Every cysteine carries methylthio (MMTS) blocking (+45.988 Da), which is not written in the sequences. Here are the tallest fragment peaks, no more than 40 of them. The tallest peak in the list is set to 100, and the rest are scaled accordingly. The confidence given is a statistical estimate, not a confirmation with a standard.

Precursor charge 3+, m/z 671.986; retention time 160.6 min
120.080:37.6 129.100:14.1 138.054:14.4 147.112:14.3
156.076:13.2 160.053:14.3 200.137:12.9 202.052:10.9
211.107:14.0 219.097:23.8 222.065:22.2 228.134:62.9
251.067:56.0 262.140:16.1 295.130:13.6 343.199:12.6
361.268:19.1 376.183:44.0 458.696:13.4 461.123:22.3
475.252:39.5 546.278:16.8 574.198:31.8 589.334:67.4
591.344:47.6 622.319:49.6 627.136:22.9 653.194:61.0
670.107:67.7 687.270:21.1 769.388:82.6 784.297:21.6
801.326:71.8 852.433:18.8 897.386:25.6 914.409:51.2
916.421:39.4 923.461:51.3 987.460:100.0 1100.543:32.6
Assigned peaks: 147.11 (y1) | 262.14 (y2) | 376.18 (y3) | 475.25 (y4) | 622.32 (y5) | 769.39 (y6) | 916.42 (y7) | 987.46 (y8) | 1100.54 (y9) | 228.13 (b2) | 801.33 (b7) | 914.41 (b8) | 923.46 (y8-64) | 211.11 (b2-17) | 784.30 (b7-17) | 897.39 (b8-17) | 200.14 (a2) | 120.08 (imm(F))
Best candidate: LNLDDDDIIAM[+15.9949]FFVNDK - near certain, 99%
Formula: C89H136N20O31S | Monoisotopic mass: 2012.9401 Da | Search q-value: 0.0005 | Protein: Nuclear disruption protein (HPBE_LOCUS1603, A0A183F610) | Protein positions: 38-54 | Protein's organism: Heligmosomoides polygyrus | Residues whose order the peaks leave open: L1-N2, L3-D7

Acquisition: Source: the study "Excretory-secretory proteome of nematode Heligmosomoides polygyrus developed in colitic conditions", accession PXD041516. Origin (species): Heligmosomoides polygyrus bakeri. Experimental condition: material: excretory-secretory products; time: L4 stage (6 days post infection). The peptides come from proteins digested with trypsin. Mass spectrometer used: LTQ Orbitrap Elite.